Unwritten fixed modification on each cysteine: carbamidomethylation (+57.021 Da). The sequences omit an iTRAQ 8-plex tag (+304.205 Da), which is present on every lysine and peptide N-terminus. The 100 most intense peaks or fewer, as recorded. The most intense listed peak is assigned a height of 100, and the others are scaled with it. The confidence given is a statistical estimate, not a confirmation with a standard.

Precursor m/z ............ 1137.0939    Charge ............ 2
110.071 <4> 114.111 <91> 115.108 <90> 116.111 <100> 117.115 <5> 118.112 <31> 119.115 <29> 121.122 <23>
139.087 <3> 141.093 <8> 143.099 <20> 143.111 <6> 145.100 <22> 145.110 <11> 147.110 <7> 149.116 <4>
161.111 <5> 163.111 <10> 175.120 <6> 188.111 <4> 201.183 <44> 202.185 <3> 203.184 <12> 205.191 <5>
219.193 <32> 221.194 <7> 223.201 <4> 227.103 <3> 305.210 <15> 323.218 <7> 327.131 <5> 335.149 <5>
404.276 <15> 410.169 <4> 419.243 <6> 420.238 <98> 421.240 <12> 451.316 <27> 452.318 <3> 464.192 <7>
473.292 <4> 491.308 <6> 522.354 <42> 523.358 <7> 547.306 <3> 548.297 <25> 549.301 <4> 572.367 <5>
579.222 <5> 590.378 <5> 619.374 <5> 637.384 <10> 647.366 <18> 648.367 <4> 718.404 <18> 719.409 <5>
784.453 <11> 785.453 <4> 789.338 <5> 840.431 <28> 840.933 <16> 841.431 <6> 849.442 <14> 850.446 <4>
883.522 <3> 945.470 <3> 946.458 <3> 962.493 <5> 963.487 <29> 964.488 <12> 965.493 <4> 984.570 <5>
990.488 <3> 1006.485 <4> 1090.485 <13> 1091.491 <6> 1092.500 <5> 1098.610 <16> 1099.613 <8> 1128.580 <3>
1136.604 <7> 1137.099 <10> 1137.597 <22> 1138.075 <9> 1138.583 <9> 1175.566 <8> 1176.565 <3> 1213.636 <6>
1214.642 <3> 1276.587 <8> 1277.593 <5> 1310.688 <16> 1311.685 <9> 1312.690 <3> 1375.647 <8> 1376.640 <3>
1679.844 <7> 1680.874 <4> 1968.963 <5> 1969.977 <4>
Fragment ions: 114.111 [tag reporter] | 115.108 [tag reporter] | 116.111 [tag reporter] | 117.115 [tag reporter] | 118.112 [tag reporter] | 119.115 [tag reporter] | 121.122 [tag reporter] | 305.210 [tag ion] | 327.131 [internal NPN[Deamidated]] | 420.238 [b1] | 421.240 [b1 isotope] | 451.316 [y1] | 452.318 [y1 isotope] | 522.354 [y2] | 523.358 [y2 isotope] | 548.297 [b2] | 549.301 [b2 isotope] | 619.374 [a3] | 637.384 [y3] | 647.366 [b3] | 648.367 [b3 isotope] | 718.404 [b4] | 719.409 [b4 isotope] | 784.453 [y4] | 785.453 [y4 isotope] | 849.442 [b5] | 850.446 [b5 isotope] | 883.522 [y5] | 945.470 [b6-H2O] | 946.458 [b6-NH3] | 963.487 [b6] | 964.488 [b6 isotope] | 965.493 [b6 2nd isotope] | 984.570 [y6] | 1098.610 [y7] | 1099.613 [y7 isotope] | 1128.580 [p-NH3²⁺] | 1175.566 [b8] | 1176.565 [b8 isotope] | 1213.636 [y8] | 1214.642 [y8 isotope] | 1310.688 [y9] | 1311.685 [y9 isotope] | 1312.690 [y9 2nd isotope]
Possible peptides:
  N[Deamidated]QVAMNPN[Deamidated]NTVFDAK: firm
Monoisotopic mass: 2272.1619 Da; Error: +5.0 ppm; Measured neutral mass: 2272.173 Da; Residues the ladder does not order: none

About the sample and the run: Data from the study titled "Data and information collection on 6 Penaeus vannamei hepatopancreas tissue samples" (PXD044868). Sample species: Penaeus vannamei. The sample: material: hepatopancreas; treatment: white spot syndrome virus infection; time: 12 h post infection. Proteins were cut into peptides with trypsin. Instrument: Q Exactive HF.